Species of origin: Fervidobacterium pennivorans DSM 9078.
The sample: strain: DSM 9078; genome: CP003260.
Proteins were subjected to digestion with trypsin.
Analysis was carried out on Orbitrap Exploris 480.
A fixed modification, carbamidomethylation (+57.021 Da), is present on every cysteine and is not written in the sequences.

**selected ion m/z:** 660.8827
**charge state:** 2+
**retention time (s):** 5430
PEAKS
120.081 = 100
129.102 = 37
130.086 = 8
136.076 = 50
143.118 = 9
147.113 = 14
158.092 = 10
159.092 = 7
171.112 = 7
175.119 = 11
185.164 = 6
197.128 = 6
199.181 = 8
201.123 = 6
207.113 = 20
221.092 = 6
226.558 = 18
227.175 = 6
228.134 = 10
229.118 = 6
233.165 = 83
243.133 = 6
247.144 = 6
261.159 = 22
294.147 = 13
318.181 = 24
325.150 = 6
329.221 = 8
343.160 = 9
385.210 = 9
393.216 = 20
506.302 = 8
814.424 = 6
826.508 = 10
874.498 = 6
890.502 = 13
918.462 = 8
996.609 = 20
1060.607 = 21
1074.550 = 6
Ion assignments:
147.113	y1
294.147	y2
393.216	y3
506.302	y4
890.502	y8
1060.607	y10
261.159	b2
318.181	b3
129.102	y1-H2O
130.086	y1-NH3
329.221	y3-CH4SO
826.508	y8-CH4SO
996.609	y10-CH4SO
233.165	a2
143.118	internal IG-CO
171.112	internal IG
199.181	internal LI-CO
227.175	internal LI
228.134	internal GLG
343.160	internal GLGD
385.210	internal LGDV
120.081	imm(F)
Ranking:
* FIGLGDVLIVM[+15.9949]K - 99%
Mods: oxidation on M11
Calculated mass: 1319.7523 Da
Matched intensity: 71%
Bond coverage: 7 of 11
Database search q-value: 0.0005
Protein match: ABC-type cobalamin/Fe3+-siderophore transport system, ATPase component (Ferpe_1081, H9UCE3)
Protein positions: 214-225
Stretches of unproven order: F1-I2, G5-L8